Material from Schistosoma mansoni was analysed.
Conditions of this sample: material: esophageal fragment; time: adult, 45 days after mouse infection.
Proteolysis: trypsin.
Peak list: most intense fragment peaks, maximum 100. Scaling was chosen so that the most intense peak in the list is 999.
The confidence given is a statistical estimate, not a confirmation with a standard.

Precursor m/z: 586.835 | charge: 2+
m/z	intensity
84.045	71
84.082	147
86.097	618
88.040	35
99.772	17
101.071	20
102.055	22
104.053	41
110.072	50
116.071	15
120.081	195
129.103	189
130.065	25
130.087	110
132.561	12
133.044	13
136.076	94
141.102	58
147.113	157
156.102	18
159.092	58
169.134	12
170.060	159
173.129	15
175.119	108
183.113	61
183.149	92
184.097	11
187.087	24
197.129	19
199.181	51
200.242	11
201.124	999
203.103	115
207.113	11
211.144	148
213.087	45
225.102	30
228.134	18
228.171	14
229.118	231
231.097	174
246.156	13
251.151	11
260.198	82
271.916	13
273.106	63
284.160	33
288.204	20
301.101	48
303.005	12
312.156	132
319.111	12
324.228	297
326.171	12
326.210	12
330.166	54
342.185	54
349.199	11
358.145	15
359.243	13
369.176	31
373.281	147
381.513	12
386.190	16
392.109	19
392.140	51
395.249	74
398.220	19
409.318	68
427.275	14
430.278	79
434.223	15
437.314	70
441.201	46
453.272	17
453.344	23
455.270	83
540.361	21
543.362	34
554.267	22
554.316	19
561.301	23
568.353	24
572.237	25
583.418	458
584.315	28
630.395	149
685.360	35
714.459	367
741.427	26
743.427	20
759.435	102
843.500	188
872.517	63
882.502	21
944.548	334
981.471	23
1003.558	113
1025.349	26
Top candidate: DLTEMPILIK
Probability correct: 99%
Other possibilities: none
PTMs: none
Elemental formula: C53H93N11O16S
Explained intensity: 68%
Backbone bonds with an ion: 7 of 9
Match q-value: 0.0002
Taxon: Schistosoma mansoni
Neutral mass: 1171.655 Da
Order taken from the database: D1-L2, P6-I7
Matched peaks:
84.045	immonium E-18
84.082	immonium K-17
86.097	immonium L/I
88.040	a1
102.055	immonium E
104.053	immonium M
129.103	y1-18
130.087	y1-17
147.113	y1
183.149	PI-28 internal
201.124	a2
203.103	TE-28 internal
211.144	PI internal
213.087	TE-18 internal
229.118	b2
231.097	TE internal
260.198	y2
312.156	b3-18
324.228	PIL internal
330.166	b3
342.185	MPI internal
358.145	EMP internal
373.281	y3
437.314	PILI internal
441.201	b4-18
455.270	MPIL internal
572.237	b5-18
583.418	y5
714.459	y6
843.500	y7
944.548	y8